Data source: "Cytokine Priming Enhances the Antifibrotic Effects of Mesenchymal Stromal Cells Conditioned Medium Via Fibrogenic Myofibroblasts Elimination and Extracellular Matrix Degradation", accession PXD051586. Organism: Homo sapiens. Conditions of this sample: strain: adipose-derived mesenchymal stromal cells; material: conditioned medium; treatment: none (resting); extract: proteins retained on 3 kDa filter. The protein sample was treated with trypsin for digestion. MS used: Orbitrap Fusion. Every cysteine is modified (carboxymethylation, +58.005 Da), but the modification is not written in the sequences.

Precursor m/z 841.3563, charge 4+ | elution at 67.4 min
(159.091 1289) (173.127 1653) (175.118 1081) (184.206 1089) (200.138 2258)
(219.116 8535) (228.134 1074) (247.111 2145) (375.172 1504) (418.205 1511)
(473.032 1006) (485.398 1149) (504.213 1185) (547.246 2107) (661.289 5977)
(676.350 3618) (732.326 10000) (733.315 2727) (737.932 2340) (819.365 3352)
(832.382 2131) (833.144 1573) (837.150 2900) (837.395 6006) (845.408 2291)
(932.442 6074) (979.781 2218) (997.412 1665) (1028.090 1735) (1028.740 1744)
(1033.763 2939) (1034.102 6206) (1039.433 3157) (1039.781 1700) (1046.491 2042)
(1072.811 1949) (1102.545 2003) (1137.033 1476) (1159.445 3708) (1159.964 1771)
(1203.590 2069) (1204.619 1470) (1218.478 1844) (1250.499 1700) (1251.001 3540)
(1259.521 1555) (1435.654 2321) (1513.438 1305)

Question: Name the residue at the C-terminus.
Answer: Arginine (R)

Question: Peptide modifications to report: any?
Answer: Yep: oxidation on M1.

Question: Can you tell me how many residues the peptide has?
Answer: Peptide length = 28 residues.

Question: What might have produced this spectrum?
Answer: M[Oxidation]VQEQCCHSQLEELHCATGISLANEQDR, probability 0.99

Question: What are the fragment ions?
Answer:
* 175.118 = y1
* 418.205 = y3
* 547.246 = y4
* 661.289 = y5
* 732.326 = y6
* 845.408 = y7
* 932.442 = y8
* 1102.545 = y10
* 1203.590 = y11
* 1435.654 = y13
* 1039.433 = y26^3
* 247.111 = b2
* 375.172 = b3
* 504.213 = b4
* 1159.445 = b19^2
* 1250.499 = b21-H2O^2
* 1251.001 = b21-NH3^2
* 219.116 = a2
* 200.138 = VQ-CO internal
* 228.134 = VQ internal

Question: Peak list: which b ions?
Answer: b2, b3, b4 and b19.

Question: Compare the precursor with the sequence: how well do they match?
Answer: The calculated m/z comes out at 841.3562, for an error of +0.2 ppm.

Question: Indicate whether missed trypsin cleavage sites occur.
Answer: Zero missed sites.

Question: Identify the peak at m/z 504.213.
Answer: m/z 504.213 = b4; the first 4 residues (MVQE), charge 1+.